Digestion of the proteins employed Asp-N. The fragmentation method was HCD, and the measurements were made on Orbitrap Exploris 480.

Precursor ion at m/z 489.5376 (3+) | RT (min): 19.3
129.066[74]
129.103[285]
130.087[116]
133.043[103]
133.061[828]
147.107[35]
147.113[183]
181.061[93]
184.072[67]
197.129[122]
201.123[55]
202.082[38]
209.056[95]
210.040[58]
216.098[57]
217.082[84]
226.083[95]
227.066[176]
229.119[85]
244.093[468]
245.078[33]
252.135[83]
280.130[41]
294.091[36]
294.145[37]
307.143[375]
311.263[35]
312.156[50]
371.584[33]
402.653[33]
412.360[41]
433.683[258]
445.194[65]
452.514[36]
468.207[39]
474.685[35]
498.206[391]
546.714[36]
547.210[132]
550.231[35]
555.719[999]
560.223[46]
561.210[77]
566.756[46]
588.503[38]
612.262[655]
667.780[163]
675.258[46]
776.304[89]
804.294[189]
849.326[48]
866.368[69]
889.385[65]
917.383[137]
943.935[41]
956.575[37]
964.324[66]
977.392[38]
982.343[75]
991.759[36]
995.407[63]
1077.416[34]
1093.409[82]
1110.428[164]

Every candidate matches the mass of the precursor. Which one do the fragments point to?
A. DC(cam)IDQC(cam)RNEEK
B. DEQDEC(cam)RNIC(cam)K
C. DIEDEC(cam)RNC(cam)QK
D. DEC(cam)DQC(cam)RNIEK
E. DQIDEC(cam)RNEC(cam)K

E, which is DQIDEC(cam)RNEC(cam)K. Matched ions (b and y): 2 for A, 3 for B, 2 for C, 3 for D and 12 for E.

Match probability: 99%
Fragment matches:
147.113	y1
307.143	y2
550.231	y4
866.368	y6
433.683	y6^2
995.407	y7
498.206	y7^2
1110.428	y8
555.719	y8^2
612.262	y9^2
244.093	b2
917.383	b7
129.103	y1-H2O
130.087	y1-NH3
849.326	y6-NH3
977.392	y7-H2O
1093.409	y8-NH3
546.714	y8-H2O^2
547.210	y8-NH3^2
667.780	y10-NH3^2
226.083	b2-H2O
227.066	b2-NH3
216.098	a2
889.385	a7
201.123	internal ID-CO
217.082	internal DE-CO
229.119	internal ID
245.078	internal DE
560.223	internal EC(cam)RN
561.210	internal DEC(cam)R
133.043	immonium C(cam)